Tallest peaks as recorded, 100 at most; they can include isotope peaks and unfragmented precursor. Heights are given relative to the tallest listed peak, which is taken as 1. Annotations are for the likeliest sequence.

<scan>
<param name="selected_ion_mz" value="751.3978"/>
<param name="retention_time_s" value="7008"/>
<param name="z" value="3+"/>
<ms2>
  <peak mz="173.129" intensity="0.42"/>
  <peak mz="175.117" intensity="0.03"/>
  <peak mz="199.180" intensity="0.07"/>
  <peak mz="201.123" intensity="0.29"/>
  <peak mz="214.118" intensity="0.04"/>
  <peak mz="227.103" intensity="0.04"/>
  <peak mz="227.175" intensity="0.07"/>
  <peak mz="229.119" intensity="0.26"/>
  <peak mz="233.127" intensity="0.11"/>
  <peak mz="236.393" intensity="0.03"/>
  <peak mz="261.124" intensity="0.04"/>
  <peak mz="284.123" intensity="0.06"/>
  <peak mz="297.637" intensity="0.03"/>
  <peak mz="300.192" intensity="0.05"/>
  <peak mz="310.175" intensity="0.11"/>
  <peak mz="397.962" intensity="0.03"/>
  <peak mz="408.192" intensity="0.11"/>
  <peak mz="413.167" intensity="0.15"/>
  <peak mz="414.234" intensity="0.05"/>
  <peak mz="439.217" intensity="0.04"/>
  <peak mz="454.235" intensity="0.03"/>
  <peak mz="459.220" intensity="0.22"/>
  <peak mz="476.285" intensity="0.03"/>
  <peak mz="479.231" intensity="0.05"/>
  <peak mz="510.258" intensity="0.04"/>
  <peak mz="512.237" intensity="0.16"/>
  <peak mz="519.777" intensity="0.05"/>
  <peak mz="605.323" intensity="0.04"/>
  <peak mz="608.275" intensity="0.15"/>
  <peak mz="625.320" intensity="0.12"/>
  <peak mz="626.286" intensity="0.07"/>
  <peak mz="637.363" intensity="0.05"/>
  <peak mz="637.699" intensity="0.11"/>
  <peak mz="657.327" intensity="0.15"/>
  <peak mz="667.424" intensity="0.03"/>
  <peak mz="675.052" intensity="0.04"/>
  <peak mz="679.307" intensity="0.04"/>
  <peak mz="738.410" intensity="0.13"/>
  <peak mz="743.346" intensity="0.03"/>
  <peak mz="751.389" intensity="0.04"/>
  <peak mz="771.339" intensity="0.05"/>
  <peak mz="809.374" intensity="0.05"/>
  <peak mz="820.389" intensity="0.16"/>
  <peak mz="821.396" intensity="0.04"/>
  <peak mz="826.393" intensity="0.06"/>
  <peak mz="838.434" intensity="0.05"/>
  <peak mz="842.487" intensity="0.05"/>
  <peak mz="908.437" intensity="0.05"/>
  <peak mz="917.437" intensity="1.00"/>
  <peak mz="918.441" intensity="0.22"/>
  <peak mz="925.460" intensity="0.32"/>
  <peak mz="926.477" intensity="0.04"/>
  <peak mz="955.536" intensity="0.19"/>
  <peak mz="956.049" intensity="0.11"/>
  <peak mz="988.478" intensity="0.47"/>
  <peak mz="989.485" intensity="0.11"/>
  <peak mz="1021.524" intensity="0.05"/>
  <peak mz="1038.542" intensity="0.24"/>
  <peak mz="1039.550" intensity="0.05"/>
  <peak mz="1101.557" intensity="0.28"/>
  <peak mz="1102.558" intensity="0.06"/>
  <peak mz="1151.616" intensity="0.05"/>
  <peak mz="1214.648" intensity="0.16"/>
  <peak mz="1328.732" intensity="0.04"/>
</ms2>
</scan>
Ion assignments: 310.175 [y2], 439.217 [y3], 510.258 [y4], 657.327 [y5], 820.389 [y6], 917.437 [y7], 459.220 [y7++], 988.478 [y8], 1101.557 [y9], 1214.648 [y10], 201.123 [b2], 300.192 [b3], 414.234 [b4], 826.393 [b8], 925.460 [b9], 1038.542 [b10], 1151.616 [b11], 809.374 [b8-NH3], 908.437 [b9-NH3], 1021.524 [b10-NH3], 173.129 [a2], 199.180 [int. II-CO], 214.118 [int. VN], 227.175 [int. II], 229.119 [int. EV], 233.127 [int. PY-CO], 261.124 [int. PY], 284.123 [int. PGE], 408.192 [int. PYF], 413.167 [int. PGEE], 479.231 [int. APYF], 512.237 [int. PGEEV], 608.275 [int. PYFAE], 625.320 [int. PGEEVI], 821.396 [y6 iso1], 918.441 [y7 iso1], 989.485 [y8 iso1], 1039.550 [b10 iso1], 1102.558 [y9 iso1]
Matches:
- SIVNPGEEVIILAPYFAEYK (confidence 0.99)
Error: -2.7 ppm
Intensity explained: 82%
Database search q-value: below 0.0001
Source protein: Putative aspartate aminotransferase YhdR (yhdR, O07587)
Protein positions: 116-135
Species: Bacillus subtilis
Residues whose order the peaks leave open: S1-I2, P5-E8, Y19-K20

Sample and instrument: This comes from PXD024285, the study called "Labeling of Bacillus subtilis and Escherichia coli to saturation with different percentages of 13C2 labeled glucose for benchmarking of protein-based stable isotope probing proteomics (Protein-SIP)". Species listed for the study: Escherichia coli and Bacillus subtilis subsp. subtilis 6051-HGW. Recorded for this sample: strain: ATCC 6051; material: cells; medium: Bacillus minimal medium with glucose; treatment: glucose-2-13C labeling; dose: 0% 13C2 glucose (natural abundance). The peptides come from proteins digested with trypsin. Recorded with HCD fragmentation (instrument: Q Exactive Plus).